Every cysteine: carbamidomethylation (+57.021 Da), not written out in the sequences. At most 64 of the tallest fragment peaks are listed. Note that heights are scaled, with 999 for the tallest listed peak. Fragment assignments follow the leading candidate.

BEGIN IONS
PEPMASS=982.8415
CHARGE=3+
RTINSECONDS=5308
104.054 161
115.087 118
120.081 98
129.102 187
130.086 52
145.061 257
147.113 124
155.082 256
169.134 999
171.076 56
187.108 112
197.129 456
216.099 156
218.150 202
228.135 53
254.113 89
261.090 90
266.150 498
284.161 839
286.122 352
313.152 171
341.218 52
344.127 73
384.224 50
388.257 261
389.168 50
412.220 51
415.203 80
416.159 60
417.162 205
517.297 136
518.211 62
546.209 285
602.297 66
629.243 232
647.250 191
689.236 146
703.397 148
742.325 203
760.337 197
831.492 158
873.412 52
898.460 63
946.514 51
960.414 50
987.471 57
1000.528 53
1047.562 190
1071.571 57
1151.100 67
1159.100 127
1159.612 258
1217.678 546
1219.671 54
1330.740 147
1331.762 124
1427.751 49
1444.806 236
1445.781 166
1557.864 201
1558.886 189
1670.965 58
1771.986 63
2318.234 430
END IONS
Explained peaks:
104.05 → immonium M
129.10 → y1-H2O
130.09 → y1-NH3
145.06 → b2
147.11 → y1
216.10 → b3
218.15 → y2
266.15 → internal PVS-H2O
284.16 → internal PVS
286.12 → internal MPG
313.15 → b4
341.22 → internal ILN
384.22 → a5
388.26 → y4
412.22 → b5
415.20 → internal PVSM
417.16 → internal MPGM
517.30 → y5
647.25 → internal PGMMET
703.40 → y7
831.49 → y8
946.51 → y9
1047.56 → y10
1159.10 → y22++
1159.61 → y22++ isotope
1217.68 → y12
1330.74 → y13
1427.75 → y14-NH3
1444.81 → y14
1557.86 → y15
1670.97 → y16
1771.99 → y17
Ranked matches:
- SGAPVSMPGMMETILNLGLTDKSVEGLAK (prob. 99%)
Monoisotopic mass: 2945.4912 Da
Bond coverage: 19 of 28
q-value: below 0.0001
Neutral mass: 2945.503 Da

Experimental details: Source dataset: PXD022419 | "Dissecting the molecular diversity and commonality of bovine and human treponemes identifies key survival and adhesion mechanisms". Experimental condition: material: cell pellet. The protein sample was treated with trypsin for digestion. Recorded on Q Exactive.